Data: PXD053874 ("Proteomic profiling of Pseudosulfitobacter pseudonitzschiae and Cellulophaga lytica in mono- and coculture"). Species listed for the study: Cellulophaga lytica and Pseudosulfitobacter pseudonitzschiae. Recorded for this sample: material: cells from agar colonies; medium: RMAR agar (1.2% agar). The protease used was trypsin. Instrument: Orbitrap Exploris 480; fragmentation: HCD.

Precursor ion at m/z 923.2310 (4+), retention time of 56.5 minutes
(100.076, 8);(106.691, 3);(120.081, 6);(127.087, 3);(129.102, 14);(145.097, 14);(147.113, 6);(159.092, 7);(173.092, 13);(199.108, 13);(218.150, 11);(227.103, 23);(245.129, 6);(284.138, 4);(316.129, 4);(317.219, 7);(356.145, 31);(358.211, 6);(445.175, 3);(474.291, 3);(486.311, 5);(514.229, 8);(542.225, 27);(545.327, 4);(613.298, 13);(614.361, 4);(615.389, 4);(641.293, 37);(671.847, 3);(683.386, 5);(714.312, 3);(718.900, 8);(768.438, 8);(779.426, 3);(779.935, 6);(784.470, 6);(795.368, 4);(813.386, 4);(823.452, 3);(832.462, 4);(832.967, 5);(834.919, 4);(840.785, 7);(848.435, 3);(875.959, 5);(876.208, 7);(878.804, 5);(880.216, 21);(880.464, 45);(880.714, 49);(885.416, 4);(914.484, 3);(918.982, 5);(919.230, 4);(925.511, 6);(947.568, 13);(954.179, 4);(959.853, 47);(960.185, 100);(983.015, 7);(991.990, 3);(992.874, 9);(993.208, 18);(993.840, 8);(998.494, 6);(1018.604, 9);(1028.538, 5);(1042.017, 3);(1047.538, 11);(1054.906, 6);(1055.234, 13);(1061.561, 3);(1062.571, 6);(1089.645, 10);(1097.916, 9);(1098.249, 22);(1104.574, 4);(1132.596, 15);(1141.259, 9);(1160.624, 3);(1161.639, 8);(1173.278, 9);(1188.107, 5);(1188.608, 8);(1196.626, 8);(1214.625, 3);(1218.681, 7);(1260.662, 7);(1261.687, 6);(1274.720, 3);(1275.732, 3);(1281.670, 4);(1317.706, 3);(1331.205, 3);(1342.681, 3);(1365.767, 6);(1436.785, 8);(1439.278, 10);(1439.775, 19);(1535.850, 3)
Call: ATPEEWVPFIKQGIEDWQVAFEAAGFKNAIVAK, 99%
PTMs: none; Calculated monoisotopic mass: 3688.8930 Da; Precursor error: +0.5 ppm; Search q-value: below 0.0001; Source protein: Zinc-dependent metalloprotease (Celly_0681, F0RBB3); Organism: Cellulophaga lytica; Measured neutral mass: 3688.895 Da
Marked peaks: y26+++ isotope 960.185 | y31++++ 2nd isotope 880.714 | y26+++ 959.853 | y31++++ isotope 880.464 | int. PEEWV 641.293 | int. PEE 356.145 | int. PEEW 542.225 | y29+++ isotope 1098.249 | y31++++ 880.216 | y26++ isotope 1439.775 | y27+++ isotope 993.208 | y21++ 1132.596 | y1-H2O 129.102 | a2 145.097 | y28+++ isotope 1055.234 | y9 947.568 | b2 173.092 | y19++ 1047.538 | y2 218.150 | y11 1089.645 | y26++ 1439.278 | y10 1018.604 | y31+++ 1173.278 | y29+++ 1097.916 | y27+++ 992.874 | y14 1436.785 | y22-NH3++ isotope 1188.608 | y22++ 1196.626 | y15++ 768.438 | y14++ 718.900 | y3 317.219 | y12 1218.681 | y23+++ 840.785 | y23++ 1260.662 | Imm-W 159.092 | y18++ 983.015 | y13 1365.767 | y1 147.113 | int. PFI 358.211 | y28+++ 1054.906 | Imm-F 120.081 | y17++ 925.511 | y16++ isotope 832.967 | y22-NH3++ 1188.107 | int. PFIK 486.311 | precursor-NH3++++ 918.982 | y13++ 683.386 | b7-H2O 795.368 | y16++ 832.462 | b7 813.386 | precursor-NH3++++ isotope 919.230 | y11++ 545.327 | y6 615.389 | b11-NH3 1281.670 | b6 714.312 | y9++ 474.291 | y15 1535.850 | int. EEW 445.175 | y16-H2O++ 823.452